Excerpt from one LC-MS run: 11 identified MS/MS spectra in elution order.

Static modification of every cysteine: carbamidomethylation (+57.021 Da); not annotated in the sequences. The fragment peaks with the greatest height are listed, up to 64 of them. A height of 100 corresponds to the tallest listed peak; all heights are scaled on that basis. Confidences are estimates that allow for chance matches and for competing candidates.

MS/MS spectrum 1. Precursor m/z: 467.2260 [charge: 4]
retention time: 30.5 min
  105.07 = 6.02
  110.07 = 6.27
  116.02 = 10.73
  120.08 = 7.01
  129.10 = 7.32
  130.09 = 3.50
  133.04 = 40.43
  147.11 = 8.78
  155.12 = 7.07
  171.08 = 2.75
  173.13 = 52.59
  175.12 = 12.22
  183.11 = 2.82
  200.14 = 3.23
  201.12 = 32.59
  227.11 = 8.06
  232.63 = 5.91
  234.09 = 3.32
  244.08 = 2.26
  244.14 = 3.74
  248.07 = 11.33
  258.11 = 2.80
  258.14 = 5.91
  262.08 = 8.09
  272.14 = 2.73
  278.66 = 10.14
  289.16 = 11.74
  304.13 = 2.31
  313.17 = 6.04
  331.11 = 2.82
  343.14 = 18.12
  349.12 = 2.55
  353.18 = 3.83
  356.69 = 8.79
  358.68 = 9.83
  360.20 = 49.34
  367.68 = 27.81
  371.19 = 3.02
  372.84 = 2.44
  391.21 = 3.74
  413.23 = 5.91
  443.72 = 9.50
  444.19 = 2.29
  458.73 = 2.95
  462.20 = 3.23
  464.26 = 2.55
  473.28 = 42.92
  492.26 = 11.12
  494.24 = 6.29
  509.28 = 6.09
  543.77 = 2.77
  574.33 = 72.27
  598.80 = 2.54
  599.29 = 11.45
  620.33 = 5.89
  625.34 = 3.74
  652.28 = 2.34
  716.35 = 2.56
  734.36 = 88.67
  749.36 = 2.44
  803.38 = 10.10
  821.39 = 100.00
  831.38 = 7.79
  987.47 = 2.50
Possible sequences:
1) SRFTCQVTHEGSTVEK (prob. 90%)
Peak annotations:
imm. H 110.07
imm. F 120.08
y1-H2O 129.10
y1-NH3 130.09
imm. C(cam) 133.04
y1 147.11
b2-NH3 227.11
b2 244.14
y2-H2O 258.14
b3 391.21
y8++ 443.72
a4 464.26
b4 492.26
y9++ 494.24
y10++ 543.77
y11-H2O++ 598.80
y11-NH3++ 599.29
y6 620.33
b5 652.28
y7 749.36
y9 987.47
Likely also present: ISCTIANR, 2+, precursor 467.74. Ions: y1 175.12, b2 201.12, y2 289.16, y3 360.20, y4 473.28, y5 574.33, y6 734.36, y7 821.39

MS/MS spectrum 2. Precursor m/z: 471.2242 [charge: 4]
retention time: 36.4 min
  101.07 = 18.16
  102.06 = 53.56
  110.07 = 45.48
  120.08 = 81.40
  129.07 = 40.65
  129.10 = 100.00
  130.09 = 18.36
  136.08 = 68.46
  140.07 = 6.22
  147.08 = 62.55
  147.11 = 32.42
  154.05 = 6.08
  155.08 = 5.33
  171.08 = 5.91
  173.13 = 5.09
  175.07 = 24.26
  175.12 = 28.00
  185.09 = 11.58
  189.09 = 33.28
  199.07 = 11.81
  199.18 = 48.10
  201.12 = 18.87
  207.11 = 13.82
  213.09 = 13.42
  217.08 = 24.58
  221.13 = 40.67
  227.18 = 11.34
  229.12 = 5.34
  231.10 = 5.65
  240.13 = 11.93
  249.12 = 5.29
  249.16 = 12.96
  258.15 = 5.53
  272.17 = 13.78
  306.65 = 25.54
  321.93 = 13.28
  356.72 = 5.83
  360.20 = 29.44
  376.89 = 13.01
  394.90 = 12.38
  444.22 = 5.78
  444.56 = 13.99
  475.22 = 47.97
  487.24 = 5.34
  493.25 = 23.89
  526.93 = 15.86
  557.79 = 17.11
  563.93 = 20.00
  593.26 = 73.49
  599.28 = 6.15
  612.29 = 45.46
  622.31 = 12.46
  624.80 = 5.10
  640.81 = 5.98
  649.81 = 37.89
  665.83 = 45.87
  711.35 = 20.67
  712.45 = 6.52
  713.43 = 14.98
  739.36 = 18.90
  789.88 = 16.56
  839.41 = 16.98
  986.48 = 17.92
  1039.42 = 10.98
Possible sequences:
1) SSETFSEKFQVHDANR (prob. 99%)
Peak annotations:
imm. Q 101.07
imm. E 102.06
imm. H 110.07
imm. F 120.08
a2 147.08
b2 175.07
y1 175.12
internal-SE-CO 189.09
internal-SE-H2O 199.07
internal-ET-H2O 213.09
internal-SE 217.08
internal-TF-CO 221.13
internal-ET 231.10
internal-EK-H2O 240.13
internal-TF 249.12
internal-EK 258.15
y5++ 306.65
y3 360.20
y11+++ 444.22
y4 475.22
y12+++ 493.25
y13+++ 526.93
y9++ 557.79
y5 612.29
y10++ 622.31
y11++ 665.83
y6 711.35
y12++ 739.36
y13++ 789.88
y7 839.41
y8 986.48

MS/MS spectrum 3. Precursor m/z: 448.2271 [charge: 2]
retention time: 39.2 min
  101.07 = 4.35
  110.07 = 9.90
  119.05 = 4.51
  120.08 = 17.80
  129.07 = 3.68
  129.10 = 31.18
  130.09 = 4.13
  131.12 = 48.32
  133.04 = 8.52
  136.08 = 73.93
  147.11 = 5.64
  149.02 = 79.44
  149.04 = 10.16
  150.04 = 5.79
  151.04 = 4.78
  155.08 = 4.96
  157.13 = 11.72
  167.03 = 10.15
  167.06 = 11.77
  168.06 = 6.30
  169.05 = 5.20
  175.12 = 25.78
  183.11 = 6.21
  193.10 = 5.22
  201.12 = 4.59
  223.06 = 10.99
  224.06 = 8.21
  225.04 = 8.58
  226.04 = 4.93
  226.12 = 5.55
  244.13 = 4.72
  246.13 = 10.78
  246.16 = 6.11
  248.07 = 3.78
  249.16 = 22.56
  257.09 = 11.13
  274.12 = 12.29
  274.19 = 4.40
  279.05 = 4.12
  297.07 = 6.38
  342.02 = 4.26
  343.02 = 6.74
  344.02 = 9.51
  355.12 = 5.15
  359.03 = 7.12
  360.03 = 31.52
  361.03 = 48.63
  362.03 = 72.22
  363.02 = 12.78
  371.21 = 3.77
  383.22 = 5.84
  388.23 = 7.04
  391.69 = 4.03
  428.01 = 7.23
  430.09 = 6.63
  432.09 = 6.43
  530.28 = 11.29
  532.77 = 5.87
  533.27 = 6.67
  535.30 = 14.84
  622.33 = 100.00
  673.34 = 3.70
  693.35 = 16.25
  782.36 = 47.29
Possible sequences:
1) LCSFNVR (prob. 99%)
Peak annotations:
imm. F 120.08
imm. C(cam) 133.04
y1 175.12
a2 246.13
b2 274.12
y2 274.19
y3-NH3 371.21
y3 388.23
y6++ 391.69
y4 535.30
y5 622.33
y6 782.36

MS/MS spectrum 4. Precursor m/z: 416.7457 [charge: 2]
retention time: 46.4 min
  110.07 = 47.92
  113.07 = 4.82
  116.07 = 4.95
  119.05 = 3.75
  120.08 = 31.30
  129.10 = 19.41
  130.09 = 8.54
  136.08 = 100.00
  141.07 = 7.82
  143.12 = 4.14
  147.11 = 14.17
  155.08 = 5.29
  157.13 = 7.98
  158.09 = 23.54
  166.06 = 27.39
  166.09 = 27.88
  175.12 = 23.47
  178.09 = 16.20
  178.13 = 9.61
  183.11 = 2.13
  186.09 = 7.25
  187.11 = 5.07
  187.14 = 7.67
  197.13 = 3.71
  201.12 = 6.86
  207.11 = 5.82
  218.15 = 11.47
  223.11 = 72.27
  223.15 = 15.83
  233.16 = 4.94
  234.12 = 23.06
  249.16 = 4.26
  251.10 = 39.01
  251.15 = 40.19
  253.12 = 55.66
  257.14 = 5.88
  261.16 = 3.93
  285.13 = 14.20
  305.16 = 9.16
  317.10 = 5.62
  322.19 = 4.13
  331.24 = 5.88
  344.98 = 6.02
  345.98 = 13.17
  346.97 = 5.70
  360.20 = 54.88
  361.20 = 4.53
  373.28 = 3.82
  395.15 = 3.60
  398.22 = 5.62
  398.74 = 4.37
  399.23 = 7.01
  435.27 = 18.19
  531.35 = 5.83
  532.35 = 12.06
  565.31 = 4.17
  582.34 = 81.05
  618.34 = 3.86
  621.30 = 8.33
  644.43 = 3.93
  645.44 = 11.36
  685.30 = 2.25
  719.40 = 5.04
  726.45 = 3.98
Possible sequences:
1) LHLAHNK (prob. 90%)
Peak annotations:
imm. H 110.07
y1-H2O 129.10
y1-NH3 130.09
y1 147.11
a2 223.15
b2 251.15
y2 261.16
internal-HLA 322.19
y6++ 360.20
y3 398.22
b4 435.27
y5-NH3 565.31
y5 582.34
y6 719.40

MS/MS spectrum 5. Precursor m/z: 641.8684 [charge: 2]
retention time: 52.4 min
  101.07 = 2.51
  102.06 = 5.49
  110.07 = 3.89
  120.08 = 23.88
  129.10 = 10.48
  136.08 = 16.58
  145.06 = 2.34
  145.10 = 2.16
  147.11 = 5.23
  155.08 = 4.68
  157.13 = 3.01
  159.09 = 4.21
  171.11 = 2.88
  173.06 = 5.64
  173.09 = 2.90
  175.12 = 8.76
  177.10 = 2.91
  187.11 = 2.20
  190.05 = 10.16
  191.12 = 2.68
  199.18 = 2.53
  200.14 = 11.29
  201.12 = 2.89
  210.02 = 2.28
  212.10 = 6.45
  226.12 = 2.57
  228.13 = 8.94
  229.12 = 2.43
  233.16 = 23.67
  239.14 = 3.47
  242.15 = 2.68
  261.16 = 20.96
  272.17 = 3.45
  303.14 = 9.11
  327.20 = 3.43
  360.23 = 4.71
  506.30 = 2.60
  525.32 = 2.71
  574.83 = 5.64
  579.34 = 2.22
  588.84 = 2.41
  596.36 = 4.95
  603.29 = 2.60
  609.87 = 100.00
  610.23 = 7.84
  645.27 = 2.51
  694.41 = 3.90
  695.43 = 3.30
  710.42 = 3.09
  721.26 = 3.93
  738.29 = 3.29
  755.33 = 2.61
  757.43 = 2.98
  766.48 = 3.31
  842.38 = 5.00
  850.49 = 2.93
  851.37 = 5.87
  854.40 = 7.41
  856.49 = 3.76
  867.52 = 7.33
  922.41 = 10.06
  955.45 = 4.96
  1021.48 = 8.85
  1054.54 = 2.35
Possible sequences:
1) [+42.0106]-M[+15.9949]LLTAVAPRPR (prob. 90%)
Peak annotations:
y1 175.12
b1 190.05
b2-CH4SO 239.14
y2 272.17
b2 303.14
y4 525.32
y5-NH3 579.34
y5 596.36
parent-CH4SO++ 609.87
y6 695.43
y8-NH3 850.49
y8 867.52

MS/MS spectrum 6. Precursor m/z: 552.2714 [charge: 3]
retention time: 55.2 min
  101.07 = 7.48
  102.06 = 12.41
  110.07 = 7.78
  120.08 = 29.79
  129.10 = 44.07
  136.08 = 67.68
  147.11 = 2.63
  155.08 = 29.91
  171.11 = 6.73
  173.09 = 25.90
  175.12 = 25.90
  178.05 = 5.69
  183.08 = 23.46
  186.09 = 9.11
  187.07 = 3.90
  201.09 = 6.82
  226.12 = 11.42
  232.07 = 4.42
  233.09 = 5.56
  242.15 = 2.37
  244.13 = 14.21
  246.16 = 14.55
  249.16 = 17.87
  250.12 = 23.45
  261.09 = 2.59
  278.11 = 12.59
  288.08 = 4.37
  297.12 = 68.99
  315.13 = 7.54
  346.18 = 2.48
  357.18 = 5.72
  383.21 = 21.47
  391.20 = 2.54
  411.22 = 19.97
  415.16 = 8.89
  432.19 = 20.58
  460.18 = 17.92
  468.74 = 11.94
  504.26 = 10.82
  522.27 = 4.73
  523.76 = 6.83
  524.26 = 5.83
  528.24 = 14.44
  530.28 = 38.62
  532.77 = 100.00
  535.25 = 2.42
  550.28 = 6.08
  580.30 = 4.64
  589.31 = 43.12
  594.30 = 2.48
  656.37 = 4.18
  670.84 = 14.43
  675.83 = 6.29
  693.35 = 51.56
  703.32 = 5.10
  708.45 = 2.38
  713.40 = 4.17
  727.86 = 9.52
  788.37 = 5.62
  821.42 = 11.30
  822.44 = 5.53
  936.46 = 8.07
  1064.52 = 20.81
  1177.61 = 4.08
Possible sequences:
1) EANYIGADKYFHAR (prob. 99%)
Peak annotations:
a1 102.06
imm. H 110.07
imm. F 120.08
imm. Y 136.08
internal-IG 171.11
a2 173.09
y1 175.12
b2-H2O 183.08
internal-AN 186.09
internal-AD 187.07
b2 201.09
internal-IGA 242.15
internal-DK 244.13
y2 246.16
internal-NY-CO 250.12
internal-NY 278.11
b3-H2O 297.12
b3 315.13
internal-IGAD 357.18
y3 383.21
internal-NYI 391.20
y6++ 411.22
b4-H2O 460.18
y7++ 468.74
y8++ 504.26
y9-H2O++ 523.76
y9-NH3++ 524.26
y4 530.28
y9++ 532.77
y10-H2O++ 580.30
y10++ 589.31
y11++ 670.84
y5 693.35
y12++ 727.86
y7 936.46
y9 1064.52
y10 1177.61

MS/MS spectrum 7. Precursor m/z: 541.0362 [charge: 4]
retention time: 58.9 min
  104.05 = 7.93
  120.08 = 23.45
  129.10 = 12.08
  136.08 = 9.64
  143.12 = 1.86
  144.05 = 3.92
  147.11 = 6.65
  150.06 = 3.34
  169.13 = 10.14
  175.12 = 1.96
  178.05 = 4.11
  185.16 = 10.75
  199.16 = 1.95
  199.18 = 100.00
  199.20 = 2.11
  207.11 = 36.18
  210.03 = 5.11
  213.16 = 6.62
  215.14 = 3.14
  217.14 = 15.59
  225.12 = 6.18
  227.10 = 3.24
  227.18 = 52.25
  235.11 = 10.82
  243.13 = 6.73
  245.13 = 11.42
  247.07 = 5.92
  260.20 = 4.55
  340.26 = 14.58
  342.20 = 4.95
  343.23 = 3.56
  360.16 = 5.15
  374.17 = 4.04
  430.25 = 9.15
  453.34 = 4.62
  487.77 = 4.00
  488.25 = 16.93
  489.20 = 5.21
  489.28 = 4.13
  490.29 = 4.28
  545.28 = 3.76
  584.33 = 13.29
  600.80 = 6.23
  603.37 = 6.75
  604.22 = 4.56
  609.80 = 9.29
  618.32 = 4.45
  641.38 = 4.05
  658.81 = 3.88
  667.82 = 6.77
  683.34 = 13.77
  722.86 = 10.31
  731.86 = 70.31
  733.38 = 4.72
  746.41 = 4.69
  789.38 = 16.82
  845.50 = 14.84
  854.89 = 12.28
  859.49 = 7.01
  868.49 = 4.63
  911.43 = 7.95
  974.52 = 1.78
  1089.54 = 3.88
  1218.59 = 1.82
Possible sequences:
1) LIILMDPFEDDLKERGEK (prob. 99%)
Peak annotations:
imm. M 104.05
imm. F 120.08
y1-H2O 129.10
y1 147.11
a2 199.18
internal-LM-CO 217.14
b2 227.18
internal-LM 245.13
internal-MD 247.07
b3 340.26
internal-LMD 360.16
internal-PFE 374.17
y7++ 430.25
b4 453.34
y8++ 487.77
y12+++ 488.25
internal-DPFE 489.20
y4 489.28
y9++ 545.28
y10-H2O++ 600.80
internal-PFEDD 604.22
y10++ 609.80
y5 618.32
y11++ 683.34
y12-H2O++ 722.86
y12++ 731.86
y6 746.41
y13++ 789.38
y14++ 854.89
y7 859.49
y15++ 911.43
y8 974.52
y9 1089.54
y10 1218.59

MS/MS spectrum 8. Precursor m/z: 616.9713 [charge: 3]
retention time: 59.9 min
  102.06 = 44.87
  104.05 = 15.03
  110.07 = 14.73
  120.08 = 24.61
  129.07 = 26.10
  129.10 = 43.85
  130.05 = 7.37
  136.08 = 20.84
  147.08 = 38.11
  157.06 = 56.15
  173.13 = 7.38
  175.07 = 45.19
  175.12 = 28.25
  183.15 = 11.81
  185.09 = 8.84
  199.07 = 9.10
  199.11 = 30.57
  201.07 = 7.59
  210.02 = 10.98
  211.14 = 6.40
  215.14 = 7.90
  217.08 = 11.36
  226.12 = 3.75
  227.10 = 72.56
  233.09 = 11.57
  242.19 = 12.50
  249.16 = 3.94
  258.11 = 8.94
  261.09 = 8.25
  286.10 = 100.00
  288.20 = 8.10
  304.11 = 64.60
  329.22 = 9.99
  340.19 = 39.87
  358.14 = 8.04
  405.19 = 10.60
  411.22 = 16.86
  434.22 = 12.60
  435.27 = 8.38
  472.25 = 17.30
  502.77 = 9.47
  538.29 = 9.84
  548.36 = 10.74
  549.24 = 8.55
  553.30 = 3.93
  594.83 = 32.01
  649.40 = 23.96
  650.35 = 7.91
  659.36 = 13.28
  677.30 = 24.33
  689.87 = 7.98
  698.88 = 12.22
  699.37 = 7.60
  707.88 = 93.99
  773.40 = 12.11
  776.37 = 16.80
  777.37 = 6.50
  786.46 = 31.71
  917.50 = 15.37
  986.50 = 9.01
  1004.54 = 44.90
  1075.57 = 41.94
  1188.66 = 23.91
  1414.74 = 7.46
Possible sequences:
1) SSEMPELASMHTLFLR (prob. 99%)
Peak annotations:
imm. E 102.06
imm. M 104.05
imm. H 110.07
imm. F 120.08
a2 147.08
b2-H2O 157.06
b2 175.07
y1 175.12
internal-SE-H2O 199.07
internal-PE-CO 199.11
internal-TL 215.14
internal-SE 217.08
internal-PE 227.10
internal-EM-CO 233.09
internal-EM 261.09
b3-H2O 286.10
y2 288.20
b3 304.11
internal-PEL 340.19
internal-EMP 358.14
internal-PELA 411.22
y3 435.27
y8++ 502.77
y9++ 538.29
y4 548.36
y10++ 594.83
y5 649.40
y11-H2O++ 650.35
y11++ 659.36
y12-H2O++ 698.88
y12-NH3++ 699.37
y12++ 707.88
y13++ 773.40
y6 786.46
y7 917.50
y8 1004.54
y9 1075.57
y10 1188.66
y12 1414.74

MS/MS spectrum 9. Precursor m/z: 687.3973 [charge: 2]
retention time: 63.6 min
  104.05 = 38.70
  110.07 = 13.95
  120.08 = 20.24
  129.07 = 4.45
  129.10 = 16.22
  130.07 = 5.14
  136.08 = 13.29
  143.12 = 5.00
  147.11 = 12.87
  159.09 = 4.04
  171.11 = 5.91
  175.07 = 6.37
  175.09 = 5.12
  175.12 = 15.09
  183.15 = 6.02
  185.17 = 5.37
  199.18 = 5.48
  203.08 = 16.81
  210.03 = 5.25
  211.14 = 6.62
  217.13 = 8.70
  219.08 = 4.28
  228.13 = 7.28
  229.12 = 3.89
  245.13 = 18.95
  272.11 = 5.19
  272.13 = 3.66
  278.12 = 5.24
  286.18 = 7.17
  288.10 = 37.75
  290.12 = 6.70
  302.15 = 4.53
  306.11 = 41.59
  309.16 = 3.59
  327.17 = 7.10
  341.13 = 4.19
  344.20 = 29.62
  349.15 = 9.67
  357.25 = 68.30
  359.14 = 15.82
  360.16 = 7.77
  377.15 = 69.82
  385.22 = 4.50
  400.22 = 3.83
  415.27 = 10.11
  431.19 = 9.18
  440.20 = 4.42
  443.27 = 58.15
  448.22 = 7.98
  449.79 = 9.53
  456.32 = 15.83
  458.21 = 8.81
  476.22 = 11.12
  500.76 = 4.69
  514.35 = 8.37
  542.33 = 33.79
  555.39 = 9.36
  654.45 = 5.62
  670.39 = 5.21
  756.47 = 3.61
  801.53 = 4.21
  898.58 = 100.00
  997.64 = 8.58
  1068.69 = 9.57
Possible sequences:
1) SSMAVPFVVVPLK (prob. 99%)
Peak annotations:
imm. M 104.05
imm. F 120.08
y1-H2O 129.10
internal-AV-CO 143.12
y1 147.11
internal-AV 171.11
b2 175.07
internal-MA-CO 175.09
internal-PL-CO 183.15
internal-MA 203.08
internal-PL 211.14
internal-PF-CO 217.13
internal-SM 219.08
internal-PF 245.13
internal-SMA-H2O 272.11
a3 278.12
b3-H2O 288.10
internal-SMA 290.12
internal-MAV 302.15
b3 306.11
internal-VPF 344.20
a4 349.15
y3 357.25
b4-H2O 359.14
b4 377.15
internal-VPFV 443.27
y8++ 449.79
y4 456.32
b5-H2O 458.21
b5 476.22
internal-PFVVV 542.33
y5 555.39
y6 654.45
y7 801.53
y8 898.58
y9 997.64
y10 1068.69

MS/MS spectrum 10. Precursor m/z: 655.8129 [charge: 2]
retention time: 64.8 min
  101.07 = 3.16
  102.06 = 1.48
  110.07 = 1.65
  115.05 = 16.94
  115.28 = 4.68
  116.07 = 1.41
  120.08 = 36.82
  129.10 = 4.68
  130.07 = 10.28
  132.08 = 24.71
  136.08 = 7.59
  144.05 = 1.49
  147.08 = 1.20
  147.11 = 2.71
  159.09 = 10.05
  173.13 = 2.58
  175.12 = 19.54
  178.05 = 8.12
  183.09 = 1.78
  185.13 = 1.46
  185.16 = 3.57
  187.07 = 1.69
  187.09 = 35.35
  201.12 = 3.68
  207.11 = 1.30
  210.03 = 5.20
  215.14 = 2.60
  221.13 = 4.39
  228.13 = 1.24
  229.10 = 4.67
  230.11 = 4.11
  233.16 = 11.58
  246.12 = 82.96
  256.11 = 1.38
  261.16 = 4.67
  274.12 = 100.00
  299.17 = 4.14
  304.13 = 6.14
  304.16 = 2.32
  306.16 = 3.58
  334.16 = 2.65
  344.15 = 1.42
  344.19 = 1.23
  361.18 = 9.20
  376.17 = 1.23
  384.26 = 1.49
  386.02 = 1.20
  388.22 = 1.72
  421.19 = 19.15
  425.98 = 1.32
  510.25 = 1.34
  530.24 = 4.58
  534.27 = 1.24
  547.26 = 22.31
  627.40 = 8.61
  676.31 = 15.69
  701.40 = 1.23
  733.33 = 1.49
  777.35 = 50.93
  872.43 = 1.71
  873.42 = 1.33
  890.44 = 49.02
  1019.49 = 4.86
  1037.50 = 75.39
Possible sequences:
1) SWFLTEWGER (prob. 99%)
Peak annotations:
imm. E 102.06
imm. F 120.08
imm. W 159.09
y1 175.12
internal-GE 187.07
internal-LT 215.14
internal-FL-CO 233.16
a2 246.12
b2-H2O 256.11
internal-FL 261.16
b2 274.12
y2 304.16
internal-WF-CO 306.16
internal-WF 334.16
y3-NH3 344.15
y3 361.18
b3 421.19
y8-H2O++ 510.25
y4-NH3 530.24
b4 534.27
y4 547.26
y5 676.31
y6 777.35
y7-H2O 872.43
y7-NH3 873.42
y7 890.44
y8-H2O 1019.49
y8 1037.50

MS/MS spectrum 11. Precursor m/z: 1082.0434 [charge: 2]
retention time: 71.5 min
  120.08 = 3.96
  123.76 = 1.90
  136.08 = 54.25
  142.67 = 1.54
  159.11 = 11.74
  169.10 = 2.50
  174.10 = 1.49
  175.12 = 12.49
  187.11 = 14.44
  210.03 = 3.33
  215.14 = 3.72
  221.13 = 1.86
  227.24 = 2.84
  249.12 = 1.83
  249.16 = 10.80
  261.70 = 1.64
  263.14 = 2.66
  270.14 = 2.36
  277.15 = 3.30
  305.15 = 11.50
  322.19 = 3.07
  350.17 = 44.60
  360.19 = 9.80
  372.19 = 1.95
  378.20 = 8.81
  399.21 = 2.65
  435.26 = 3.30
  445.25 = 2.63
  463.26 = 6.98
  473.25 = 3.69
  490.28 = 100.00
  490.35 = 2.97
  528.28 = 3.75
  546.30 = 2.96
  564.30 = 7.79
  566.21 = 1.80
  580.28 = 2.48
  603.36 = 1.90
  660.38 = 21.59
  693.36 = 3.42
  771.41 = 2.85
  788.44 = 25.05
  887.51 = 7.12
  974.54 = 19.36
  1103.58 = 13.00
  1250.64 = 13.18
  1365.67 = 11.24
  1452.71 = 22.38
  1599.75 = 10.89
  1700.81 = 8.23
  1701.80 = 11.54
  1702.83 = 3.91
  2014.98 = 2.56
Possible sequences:
1) SVYITFSDFESVQGLPAFR (prob. 99%)
Peak annotations:
imm. F 120.08
imm. Y 136.08
a2 159.11
b2-H2O 169.10
y1 175.12
b2 187.11
internal-IT 215.14
internal-TF-CO 221.13
internal-TF 249.12
internal-YI-CO 249.16
internal-VY 263.14
internal-YI 277.15
y2 322.19
b3 350.17
internal-YIT-H2O 360.19
internal-SVQG 372.19
internal-YIT 378.20
a4 435.26
b4-H2O 445.25
b4 463.26
y4-NH3 473.25
y4 490.28
b5-H2O 546.30
b5 564.30
y5 603.36
y6 660.38
b6-H2O 693.36
y7-NH3 771.41
y7 788.44
y8 887.51
y9 974.54
y10 1103.58
y11 1250.64
y12 1365.67
y13 1452.71
y15 1700.81
y15 isotope 1701.80

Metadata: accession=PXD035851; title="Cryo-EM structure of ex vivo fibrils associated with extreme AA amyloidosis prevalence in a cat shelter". Organism(s): Felis catus. AA amyloid fibrils were extracted post-mortem from the kidney of a domestic short hair cat that died of renal failure in a shelter with high AA amyloidosis prevalence. The fibril extract was analysed by cryo-EM for structure and by LC-MS/MS to identify the fibril protein (serum amyloid A). There is a single proteomics run and no comparison groups. Kidney amyloid fibrils extracted by collagenase digestion, Tris-EDTA homogenisation and water extraction; urea/DTT solubilised, alkylated, trypsin digested, C18 cleanup; nanoLC C18 70 min gradient, Q Exactive positive mode, top-10 HCD DDA. Experimental condition: strain: domestic short hair; material: kidney; health: AA amyloidosis with renal failure; setting: animal shelter. Proteolysis was carried out with trypsin. The instrument in this experiment was Q Exactive; ions were fragmented by HCD.